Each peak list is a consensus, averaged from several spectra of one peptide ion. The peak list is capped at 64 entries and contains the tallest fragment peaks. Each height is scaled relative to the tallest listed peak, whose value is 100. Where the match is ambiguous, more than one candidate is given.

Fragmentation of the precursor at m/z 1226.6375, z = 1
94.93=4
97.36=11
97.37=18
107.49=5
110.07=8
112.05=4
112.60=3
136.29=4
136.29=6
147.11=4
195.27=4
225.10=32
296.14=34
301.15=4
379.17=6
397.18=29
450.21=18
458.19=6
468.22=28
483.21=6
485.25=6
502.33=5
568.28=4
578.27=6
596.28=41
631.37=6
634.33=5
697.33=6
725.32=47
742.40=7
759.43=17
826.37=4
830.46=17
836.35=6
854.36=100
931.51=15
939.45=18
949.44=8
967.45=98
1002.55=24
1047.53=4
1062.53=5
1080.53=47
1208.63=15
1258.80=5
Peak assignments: [(110.07, "Imm-H"), (147.11, "y1"), (225.10, "b2"), (296.14, "b3"), (301.15, "internal TAQ"), (397.18, "b4"), (450.21, "b5-H2O"), (458.19, "internal AQEE"), (468.22, "b5"), (502.33, "y4"), (568.28, "a6"), (578.27, "b6-H2O"), (596.28, "b6"), (631.37, "y5"), (697.33, "a7"), (725.32, "b7"), (742.40, "y6-NH3"), (759.43, "y6"), (826.37, "a8"), (830.46, "y7"), (836.35, "b8-H2O"), (854.36, "b8"), (931.51, "y8"), (939.45, "a9"), (949.44, "b9-H2O"), (967.45, "b9"), (1002.55, "y9"), (1062.53, "b10-H2O"), (1080.53, "b10"), (1208.63, "prec-H2O")]
Proposed peptide: SHATAQEEILK, near certain
Chemical formula: C52H87N15O19 | Bonds covered: 9 of 10 | Source protein: RNA polymerase sigma factor RpoD (rpoD, P00579)

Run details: The sample derives from Escherichia coli. Fragmentation by HCD.